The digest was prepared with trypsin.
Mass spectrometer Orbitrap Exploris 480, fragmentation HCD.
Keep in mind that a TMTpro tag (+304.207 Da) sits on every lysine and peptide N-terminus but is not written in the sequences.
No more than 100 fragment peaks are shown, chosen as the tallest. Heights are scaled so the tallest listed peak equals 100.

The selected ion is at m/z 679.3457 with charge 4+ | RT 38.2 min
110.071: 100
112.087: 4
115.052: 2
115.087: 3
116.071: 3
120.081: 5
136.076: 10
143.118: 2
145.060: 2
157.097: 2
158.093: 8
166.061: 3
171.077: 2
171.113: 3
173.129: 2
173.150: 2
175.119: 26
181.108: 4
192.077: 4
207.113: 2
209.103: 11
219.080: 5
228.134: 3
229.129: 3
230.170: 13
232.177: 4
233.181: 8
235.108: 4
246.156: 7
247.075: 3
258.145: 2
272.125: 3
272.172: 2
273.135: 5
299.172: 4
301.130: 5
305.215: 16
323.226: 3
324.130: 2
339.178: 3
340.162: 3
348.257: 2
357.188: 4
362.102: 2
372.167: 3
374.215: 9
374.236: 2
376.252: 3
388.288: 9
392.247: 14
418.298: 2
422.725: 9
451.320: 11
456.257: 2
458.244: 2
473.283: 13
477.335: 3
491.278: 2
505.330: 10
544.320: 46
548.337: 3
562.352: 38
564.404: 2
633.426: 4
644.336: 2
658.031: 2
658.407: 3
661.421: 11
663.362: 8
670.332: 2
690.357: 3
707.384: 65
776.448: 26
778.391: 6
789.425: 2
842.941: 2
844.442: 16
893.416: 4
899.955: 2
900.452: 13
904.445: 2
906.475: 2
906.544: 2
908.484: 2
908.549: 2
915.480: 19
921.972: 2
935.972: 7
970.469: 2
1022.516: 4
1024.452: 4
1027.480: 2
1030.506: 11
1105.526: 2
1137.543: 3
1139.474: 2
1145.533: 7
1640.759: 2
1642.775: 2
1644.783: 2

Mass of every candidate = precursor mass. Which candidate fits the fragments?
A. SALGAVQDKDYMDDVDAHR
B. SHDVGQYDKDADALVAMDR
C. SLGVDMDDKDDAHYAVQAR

The answer is C.

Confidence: secure
Fragment matches:
| m/z | ion |
|---|---|
| 110.071 | immonium H |
| 112.087 | immonium R-NH3 |
| 136.076 | immonium Y |
| 143.118 | internal-LG-CO |
| 157.097 | internal-GV |
| 158.093 | y1-NH3 |
| 171.113 | internal-LG |
| 175.119 | y1 |
| 181.108 | internal-AH-CO |
| 207.113 | internal-YA-CO |
| 209.103 | internal-AH |
| 219.080 | internal-DM-CO |
| 228.134 | internal-VQ |
| 229.129 | y2-NH3 |
| 235.108 | internal-YA |
| 246.156 | y2 |
| 247.075 | internal-DM |
| 272.125 | internal-GVD |
| 273.135 | internal-HY-CO |
| 299.172 | internal-AVQ |
| 301.130 | internal-HY |
| 305.215 | whole tag |
| 324.130 | internal-DAH |
| 357.188 | y3-NH3 |
| 362.102 | internal-DMD |
| 372.167 | internal-AHY |
| 374.215 | y3 |
| 392.247 | b1 |
| 422.725 | y7++ |
| 456.257 | y4-NH3 |
| 458.244 | y8++ |
| 473.283 | y4 |
| 477.335 | a2 |
| 505.330 | b2 |
| 544.320 | y5 |
| 548.337 | internal-DK |
| 562.352 | b3 |
| 633.426 | a4 |
| 661.421 | b4 |
| 663.362 | internal-DDK |
| 690.357 | y6-NH3 |
| 707.384 | y6 |
| 776.448 | b5 |
| 778.391 | internal-DDKD |
| 789.425 | y11++ |
| 842.941 | b10++ |
| 844.442 | y7 |
| 900.452 | b11++ |
| 904.445 | y13++ |
| 915.480 | y8 |
| 935.972 | b12++ |
| 1022.516 | b7 |
| 1027.480 | y15++ |
| 1030.506 | y9 |
| 1105.526 | y17++ |
| 1137.543 | b8 |
| 1145.533 | y10 |